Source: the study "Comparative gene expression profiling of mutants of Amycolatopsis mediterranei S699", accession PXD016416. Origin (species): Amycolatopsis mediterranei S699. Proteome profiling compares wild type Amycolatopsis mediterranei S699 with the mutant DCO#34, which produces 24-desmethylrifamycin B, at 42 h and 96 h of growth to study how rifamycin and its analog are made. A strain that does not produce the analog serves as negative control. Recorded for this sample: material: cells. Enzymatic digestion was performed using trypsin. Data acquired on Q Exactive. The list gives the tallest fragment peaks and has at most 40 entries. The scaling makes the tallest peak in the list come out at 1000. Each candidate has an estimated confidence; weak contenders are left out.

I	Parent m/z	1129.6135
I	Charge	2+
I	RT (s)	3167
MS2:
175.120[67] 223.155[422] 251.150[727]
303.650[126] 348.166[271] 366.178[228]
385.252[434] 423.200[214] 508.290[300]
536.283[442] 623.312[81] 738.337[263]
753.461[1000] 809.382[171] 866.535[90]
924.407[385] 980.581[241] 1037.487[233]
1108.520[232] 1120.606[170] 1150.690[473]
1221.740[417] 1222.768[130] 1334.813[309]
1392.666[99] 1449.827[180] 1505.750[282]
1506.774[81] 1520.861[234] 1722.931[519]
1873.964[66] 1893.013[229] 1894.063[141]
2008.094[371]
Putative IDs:
#1 HLDGISDADIAGLNIPTGIPLR, probability 99%
Modified residues: none; Formula: C99H164N28O32; Theoretical neutral mass: 2257.2066 Da; Precursor error: +2.6 ppm; Bond coverage: 15 of 21; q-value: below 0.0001; Protein: 2,3-bisphosphoglycerate-dependent phosphoglycerate mutase (gpmA, A0A9R0NQX3); Residues: 194-215; Organism: Amycolatopsis mediterranei; Residues the ladder does not order: H1-L2, G12-L13, P16-I19, P20-L21
Fragment annotation:
753.461  y7
251.150  b2
1722.931  y17
1150.690  y11
536.283  b5
385.252  y3
223.155  a2
1221.740  y12
924.407  b9
2008.094  y20
1334.813  y13
508.290  a5
1505.750  b15
348.166  b3-H2O
738.337  b7
980.581  y9
1520.861  y15
1037.487  b10
1108.520  b11
1893.013  y19
366.178  b3
423.200  b4
1449.827  y14
809.382  b8
1120.606  precursor-H2O 2+
1392.666  b14
866.535  y8
623.312  b6
175.120  y1
1873.964  b19